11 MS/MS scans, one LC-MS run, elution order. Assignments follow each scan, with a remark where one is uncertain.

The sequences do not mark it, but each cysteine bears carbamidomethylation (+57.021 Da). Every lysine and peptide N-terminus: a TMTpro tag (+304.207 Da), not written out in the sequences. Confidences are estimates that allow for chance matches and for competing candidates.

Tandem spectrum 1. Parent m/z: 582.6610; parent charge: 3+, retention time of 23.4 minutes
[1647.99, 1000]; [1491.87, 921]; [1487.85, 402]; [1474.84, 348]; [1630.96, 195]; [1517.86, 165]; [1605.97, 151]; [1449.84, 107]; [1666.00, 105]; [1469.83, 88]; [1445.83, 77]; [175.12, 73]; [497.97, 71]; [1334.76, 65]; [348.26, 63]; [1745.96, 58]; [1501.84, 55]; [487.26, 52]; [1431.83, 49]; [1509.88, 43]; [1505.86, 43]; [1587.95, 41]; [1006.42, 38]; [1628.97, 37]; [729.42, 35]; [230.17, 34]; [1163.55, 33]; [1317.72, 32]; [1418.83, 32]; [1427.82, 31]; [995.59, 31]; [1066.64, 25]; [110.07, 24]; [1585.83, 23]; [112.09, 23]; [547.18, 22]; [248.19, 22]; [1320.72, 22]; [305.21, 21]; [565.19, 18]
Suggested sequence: AS[+79.9663]QKRPSQR (prob. 85%) / something unlisted (prob. 15%)
Formula: C58[13C]14H127N20[15N]4O23P
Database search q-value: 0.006
Protein's organism: Rattus norvegicus
Neutral mass: 1744.961 Da
Marked peaks: imm R-NH3 (112.09), y1 (175.12), tag ion (305.21), a1 (348.26), y4 (487.26), precursor (1745.96)

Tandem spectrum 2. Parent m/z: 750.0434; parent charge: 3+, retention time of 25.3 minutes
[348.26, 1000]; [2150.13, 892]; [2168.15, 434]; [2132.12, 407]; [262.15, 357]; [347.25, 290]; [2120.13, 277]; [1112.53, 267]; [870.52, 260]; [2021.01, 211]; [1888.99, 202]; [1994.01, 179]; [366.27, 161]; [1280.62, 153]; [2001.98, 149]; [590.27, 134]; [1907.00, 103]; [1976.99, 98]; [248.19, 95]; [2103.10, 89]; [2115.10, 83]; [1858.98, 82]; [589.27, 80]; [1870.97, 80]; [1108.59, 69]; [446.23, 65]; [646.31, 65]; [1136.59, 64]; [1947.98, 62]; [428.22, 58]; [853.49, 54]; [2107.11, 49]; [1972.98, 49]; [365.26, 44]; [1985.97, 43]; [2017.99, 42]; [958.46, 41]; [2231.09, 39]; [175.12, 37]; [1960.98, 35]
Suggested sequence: RRPSS[+79.9663]PAPGPSQPATDSR (prob. 85%) / RRPS[+79.9663]SPAPGPSQPATDSR (prob. 5%)
Same sequence; the site is what is uncertain.
Formula: C84[13C]7H152N29[15N]2O33P
Protein's organism: Rattus norvegicus
Neutral mass: 2247.108 Da
Marked peaks for the first candidate: y1 (175.12), y2 (262.15), y6 (646.31), b5-H3PO4 (870.52), y9 (958.46), a7 (1108.59), y11 (1112.53), b7 (1136.59), y13 (1280.62), b16-H3PO4 (1888.99)

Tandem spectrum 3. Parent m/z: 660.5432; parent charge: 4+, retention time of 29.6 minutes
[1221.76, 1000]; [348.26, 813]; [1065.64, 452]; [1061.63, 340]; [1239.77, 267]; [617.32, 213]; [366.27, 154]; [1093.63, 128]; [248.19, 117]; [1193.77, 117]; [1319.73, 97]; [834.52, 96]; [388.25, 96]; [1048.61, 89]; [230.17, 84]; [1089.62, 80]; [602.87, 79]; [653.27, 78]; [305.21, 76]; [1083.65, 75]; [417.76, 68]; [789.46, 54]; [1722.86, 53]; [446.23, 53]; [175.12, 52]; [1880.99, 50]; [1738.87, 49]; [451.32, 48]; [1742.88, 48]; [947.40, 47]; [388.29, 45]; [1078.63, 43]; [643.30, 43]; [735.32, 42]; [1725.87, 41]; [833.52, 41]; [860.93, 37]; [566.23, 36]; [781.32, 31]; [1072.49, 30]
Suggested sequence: M[+15.9949]LHRDSTISNESS[+79.9663]QSCSSGR (prob. 15%) / M[+15.9949]LHRDSTISNES[+79.9663]SQSCSSGR (prob. 15%) / M[+15.9949]LHRDSTIS[+79.9663]NESSQSCSSGR (prob. 10%) / M[+15.9949]LHRDS[+79.9663]TISNESSQSCSSGR (prob. 10%) / something unlisted (prob. 50%)
Same sequence; the site is what is uncertain.
Neutral mass: 2638.144 Da
Marked peaks for the first candidate: y1 (175.12), tag ion (305.21), y5 (566.23), y6 (653.27), y7 (781.32)

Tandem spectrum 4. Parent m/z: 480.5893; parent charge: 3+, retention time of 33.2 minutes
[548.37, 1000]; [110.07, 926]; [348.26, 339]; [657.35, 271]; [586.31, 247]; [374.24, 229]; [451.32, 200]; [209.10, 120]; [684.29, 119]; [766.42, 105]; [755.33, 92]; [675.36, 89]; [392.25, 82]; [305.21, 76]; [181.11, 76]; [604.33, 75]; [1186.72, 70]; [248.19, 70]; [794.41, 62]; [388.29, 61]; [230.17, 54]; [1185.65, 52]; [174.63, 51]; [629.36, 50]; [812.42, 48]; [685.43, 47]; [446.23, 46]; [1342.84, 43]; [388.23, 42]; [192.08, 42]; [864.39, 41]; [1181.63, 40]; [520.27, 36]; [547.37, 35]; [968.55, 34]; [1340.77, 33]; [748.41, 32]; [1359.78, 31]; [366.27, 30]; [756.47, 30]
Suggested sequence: S[+79.9663]PDAHPK (prob. 99%)
Formula: C48[13C]14H101N12[15N]4O20P
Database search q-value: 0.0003
Protein's organism: Rattus norvegicus
Neutral mass: 1438.746 Da
Marked peaks: imm H (110.07), internal AH-CO (181.11), internal AH (209.10), tag ion (305.21), b6-H3PO4²⁺ (446.23), y1 (451.32), y2 (548.37), b3-H3PO4 (586.31), b4-H3PO4 (657.35), b3 (684.29), y3 (685.43), b4 (755.33), y4 (756.47), b5-H3PO4 (794.41), y6 (968.55)

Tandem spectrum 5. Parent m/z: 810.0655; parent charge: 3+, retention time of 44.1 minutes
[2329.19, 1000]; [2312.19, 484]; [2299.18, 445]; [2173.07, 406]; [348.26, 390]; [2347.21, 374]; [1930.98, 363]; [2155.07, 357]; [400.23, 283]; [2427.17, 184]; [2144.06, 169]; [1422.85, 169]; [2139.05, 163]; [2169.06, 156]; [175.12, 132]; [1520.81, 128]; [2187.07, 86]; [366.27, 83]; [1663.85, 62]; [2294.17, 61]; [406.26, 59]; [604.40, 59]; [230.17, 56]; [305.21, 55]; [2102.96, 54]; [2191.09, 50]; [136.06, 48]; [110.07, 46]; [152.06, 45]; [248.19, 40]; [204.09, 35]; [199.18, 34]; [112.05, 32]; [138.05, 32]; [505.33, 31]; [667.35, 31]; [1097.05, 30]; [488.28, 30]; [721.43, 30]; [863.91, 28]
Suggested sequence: TVVSSGSAAGEGEARPST[+79.9663]PQR (prob. 45%) / TVVS[+79.9663]SGSAAGEGEARPSTPQR (prob. 20%) / TVVSSGSAAGEGEARPS[+79.9663]TPQR (prob. 10%) / TVVSS[+79.9663]GSAAGEGEARPSTPQR (prob. 10%) / something unlisted (prob. 15%)
Same sequence; the site is what is uncertain.
Protein's organism: Rattus norvegicus
Neutral mass: 2427.175 Da
Marked peaks for the first candidate: y1 (175.12), tag ion (305.21), y3 (400.23), b1 (406.26), b2 (505.33), b3 (604.40), y6-H3PO4 (667.35), y18-H3PO4²⁺ (863.91), b15 (1663.85), b18-H3PO4 (1930.98)

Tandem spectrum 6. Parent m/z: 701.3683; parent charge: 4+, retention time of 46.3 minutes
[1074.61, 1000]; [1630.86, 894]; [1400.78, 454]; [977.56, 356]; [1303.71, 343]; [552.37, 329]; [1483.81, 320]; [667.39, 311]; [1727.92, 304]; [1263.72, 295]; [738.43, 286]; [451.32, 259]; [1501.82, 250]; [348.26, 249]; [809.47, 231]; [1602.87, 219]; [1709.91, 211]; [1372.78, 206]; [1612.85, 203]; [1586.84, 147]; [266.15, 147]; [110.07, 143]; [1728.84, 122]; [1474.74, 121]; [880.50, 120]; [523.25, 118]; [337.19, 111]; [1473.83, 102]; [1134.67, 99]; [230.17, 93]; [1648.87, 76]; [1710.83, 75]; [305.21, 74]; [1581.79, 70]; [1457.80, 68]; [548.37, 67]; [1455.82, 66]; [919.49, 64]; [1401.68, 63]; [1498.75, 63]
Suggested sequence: AQEKS[+79.9663]EHTEPPAAADTK (prob. 99%)
Formula: C99[13C]21H196N25[15N]6O42P
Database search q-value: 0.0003
Protein's organism: Rattus norvegicus
Neutral mass: 2801.444 Da
Marked peaks: imm H (110.07), internal PPA (266.15), tag ion (305.21), internal PPAA (337.19), a1 (348.26), y1 (451.32), internal PPAAAD (523.25), y2 (552.37), y3 (667.39), y4 (738.43), y5 (809.47), y6 (880.50), y7 (977.56), y8 (1074.61), b5-H3PO4 (1134.67), b6-H3PO4 (1263.72), b7-H3PO4 (1400.78), b7 (1498.75), b8-H3PO4 (1501.82), b8-H2O (1581.79), b9-H3PO4 (1630.86), b9-H2O (1710.83), b10-H3PO4 (1727.92), b9 (1728.84)

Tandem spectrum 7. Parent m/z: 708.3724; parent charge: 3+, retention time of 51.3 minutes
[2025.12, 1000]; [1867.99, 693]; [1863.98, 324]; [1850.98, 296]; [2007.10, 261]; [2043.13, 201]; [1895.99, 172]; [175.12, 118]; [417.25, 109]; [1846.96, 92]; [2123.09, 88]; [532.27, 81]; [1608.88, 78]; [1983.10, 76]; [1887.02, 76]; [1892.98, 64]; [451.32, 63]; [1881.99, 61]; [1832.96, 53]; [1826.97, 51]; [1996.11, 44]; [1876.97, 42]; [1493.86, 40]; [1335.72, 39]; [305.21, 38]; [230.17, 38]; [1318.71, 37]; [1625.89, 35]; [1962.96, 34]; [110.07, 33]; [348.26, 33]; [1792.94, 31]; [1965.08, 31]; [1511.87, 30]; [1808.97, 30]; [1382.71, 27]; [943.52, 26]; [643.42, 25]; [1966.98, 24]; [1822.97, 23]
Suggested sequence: RLS[+79.9663]SSEKDDLER (prob. 80%) / RLSSS[+79.9663]EKDDLER (prob. 5%) / something unlisted (prob. 15%)
Same sequence; the site is what is uncertain.
Protein's organism: Rattus norvegicus
Neutral mass: 2122.095 Da
Marked peaks for the first candidate: y1 (175.12), tag ion (305.21), y3 (417.25), y4 (532.27), b3-H3PO4 (643.42), y9 (1382.71), b8-H3PO4 (1493.86), b9-H3PO4 (1608.88), b11-H3PO4 (1850.98), precursor (2123.09)

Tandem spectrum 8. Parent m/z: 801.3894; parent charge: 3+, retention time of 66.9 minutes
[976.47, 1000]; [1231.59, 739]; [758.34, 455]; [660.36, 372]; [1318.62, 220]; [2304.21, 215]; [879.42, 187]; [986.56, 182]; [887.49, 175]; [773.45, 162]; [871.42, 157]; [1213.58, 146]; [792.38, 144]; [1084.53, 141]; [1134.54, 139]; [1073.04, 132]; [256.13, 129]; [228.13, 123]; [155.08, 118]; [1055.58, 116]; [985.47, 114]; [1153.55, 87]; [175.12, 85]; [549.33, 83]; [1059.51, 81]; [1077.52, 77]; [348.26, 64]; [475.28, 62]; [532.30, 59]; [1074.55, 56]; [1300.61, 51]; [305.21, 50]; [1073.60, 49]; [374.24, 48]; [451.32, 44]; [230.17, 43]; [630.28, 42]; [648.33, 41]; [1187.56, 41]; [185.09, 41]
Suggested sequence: S[+79.9663]TGQLNVSPGTPSGSTATAER (prob. 85%) / ST[+79.9663]GQLNVSPGTPSGSTATAER (prob. 15%)
Same sequence; the site is what is uncertain.
Formula: C89[13C]7H162N27[15N]2O40P
Neutral mass: 2401.146 Da
Marked peaks for the first candidate: internal PG (155.08), y1 (175.12), internal SP (185.09), internal LN (228.13), internal PGT (256.13), tag ion (305.21), b2-H3PO4 (475.28), b3-H3PO4 (532.30), b3 (630.28), y6 (648.33), b4-H3PO4 (660.36), b4 (758.34), b5-H3PO4 (773.45), y8 (792.38), b5 (871.42), y9 (879.42), b6-H3PO4 (887.49), y10 (976.47), b6 (985.47), b7-H3PO4 (986.56), y11-H2O (1059.51), y11 (1077.52), b7 (1084.53), y12 (1134.54), b8-H2O (1153.55), y13-H2O (1213.58), y13 (1231.59), y14-H2O (1300.61), y14 (1318.62)

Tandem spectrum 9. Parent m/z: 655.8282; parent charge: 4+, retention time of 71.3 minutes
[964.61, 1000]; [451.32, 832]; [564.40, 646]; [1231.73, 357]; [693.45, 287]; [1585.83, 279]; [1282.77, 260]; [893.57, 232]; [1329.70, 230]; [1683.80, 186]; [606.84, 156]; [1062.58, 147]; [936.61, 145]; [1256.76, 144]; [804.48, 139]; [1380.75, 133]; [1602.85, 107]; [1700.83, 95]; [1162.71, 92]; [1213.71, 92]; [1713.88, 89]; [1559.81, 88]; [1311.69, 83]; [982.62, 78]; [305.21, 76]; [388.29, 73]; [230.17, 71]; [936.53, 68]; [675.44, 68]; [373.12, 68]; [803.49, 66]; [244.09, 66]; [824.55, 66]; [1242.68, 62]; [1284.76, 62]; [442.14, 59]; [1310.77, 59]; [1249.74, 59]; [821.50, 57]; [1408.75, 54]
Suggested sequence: SKS[+79.9663]APTS[+79.9663]PCDQELK (prob. 65%) / SKSAPT[+79.9663]S[+79.9663]PCDQELK (prob. 15%) / S[+79.9663]KSAPTS[+79.9663]PCDQELK (prob. 10%)
Same sequence; the site is what is uncertain.
Protein's organism: Rattus norvegicus
Neutral mass: 2619.284 Da
Marked peaks for the first candidate: internal DQ (244.09), tag ion (305.21), internal PCD (373.12), y1 (451.32), y2 (564.40), y3-H2O (675.44), y3 (693.45), y4-H2O (803.49), y4-NH3 (804.48), y4 (821.50), b2 (824.55), b3-H3PO4 (893.57), y5 (936.53), b4-H3PO4 (964.61), b4 (1062.58), b6-H3PO4 (1162.71), b6-H2O (1242.68), b7-H3PO4 (1329.70)

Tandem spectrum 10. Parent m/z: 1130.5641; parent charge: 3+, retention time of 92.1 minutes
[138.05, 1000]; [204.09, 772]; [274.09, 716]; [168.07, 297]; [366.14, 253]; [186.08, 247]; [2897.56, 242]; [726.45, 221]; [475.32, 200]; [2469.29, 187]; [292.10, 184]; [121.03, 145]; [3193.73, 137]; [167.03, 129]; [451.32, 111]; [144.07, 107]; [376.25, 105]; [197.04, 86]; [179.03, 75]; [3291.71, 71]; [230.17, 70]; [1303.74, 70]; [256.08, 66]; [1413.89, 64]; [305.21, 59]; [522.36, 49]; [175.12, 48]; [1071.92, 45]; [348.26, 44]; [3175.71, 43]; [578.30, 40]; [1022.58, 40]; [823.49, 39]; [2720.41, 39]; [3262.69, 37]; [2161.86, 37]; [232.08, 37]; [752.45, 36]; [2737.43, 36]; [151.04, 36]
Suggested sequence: AVPAT[+79.9663]PPRTGS[+79.9663]PLTVATGNDQAATEAK (prob. 50%) / AVPAT[+79.9663]PPRTGSPLTVAT[+79.9663]GNDQAATEAK (prob. 10%) / AVPAT[+79.9663]PPRTGSPLT[+79.9663]VATGNDQAATEAK (prob. 10%) / AVPATPPRTGS[+79.9663]PLTVAT[+79.9663]GNDQAATEAK (prob. 5%) / something unlisted (prob. 25%)
Same sequence; the site is what is uncertain.
Neutral mass: 3388.670 Da
Marked peaks for the first candidate: tag ion (305.21), a1 (348.26), b1 (376.25), y1 (451.32), b2 (475.32), y2 (522.36), b5-H3PO4 (726.45), y4 (752.45), y5 (823.49), y7 (1022.58)

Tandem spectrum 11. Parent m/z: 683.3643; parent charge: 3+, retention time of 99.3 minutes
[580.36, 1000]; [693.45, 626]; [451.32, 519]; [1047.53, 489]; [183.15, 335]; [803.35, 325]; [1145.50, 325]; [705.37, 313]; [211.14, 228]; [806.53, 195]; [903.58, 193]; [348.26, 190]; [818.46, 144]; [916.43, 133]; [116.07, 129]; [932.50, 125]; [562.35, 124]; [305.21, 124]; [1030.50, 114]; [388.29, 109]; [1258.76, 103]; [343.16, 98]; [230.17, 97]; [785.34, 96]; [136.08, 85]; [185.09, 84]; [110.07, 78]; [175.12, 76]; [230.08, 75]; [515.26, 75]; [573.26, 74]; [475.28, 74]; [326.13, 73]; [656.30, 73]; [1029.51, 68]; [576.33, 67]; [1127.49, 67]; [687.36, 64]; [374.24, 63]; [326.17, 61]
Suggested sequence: S[+79.9663]TTELNDPLIEK (prob. 90%) / ST[+79.9663]TELNDPLIEK (prob. 5%)
Same sequence; the site is what is uncertain.
Formula: C74[13C]14H149N16[15N]4O32P
Neutral mass: 2047.071 Da
Marked peaks for the first candidate: internal PL-CO (183.15), internal PL (211.14), internal ND (230.08), tag ion (305.21), internal DPL (326.17), internal LND (343.16), y1 (451.32), b2-H3PO4 (475.28), y2-H2O (562.35), b2 (573.26), b3-H3PO4 (576.33), y2 (580.36), b3-H2O (656.30), y3 (693.45), b4-H3PO4 (705.37), b4-H2O (785.34), b4 (803.35), y4 (806.53), b5-H3PO4 (818.46), y5 (903.58), b5 (916.43), b6-H3PO4 (932.50), b7-H3PO4 (1047.53), b7-H2O (1127.49), b7 (1145.50)

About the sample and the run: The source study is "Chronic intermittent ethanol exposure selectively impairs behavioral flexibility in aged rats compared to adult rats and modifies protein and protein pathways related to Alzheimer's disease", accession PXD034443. The sample under study is from Rattus norvegicus. Sample details: material: hippocampus; time: aged (70 weeks old at start); extract: phosphopeptide enrichment; tmt mix: ethanol gavage and water gavage rats; fraction: 5. The proteins had been digested by trypsin. The measurements were made on Q Exactive HF.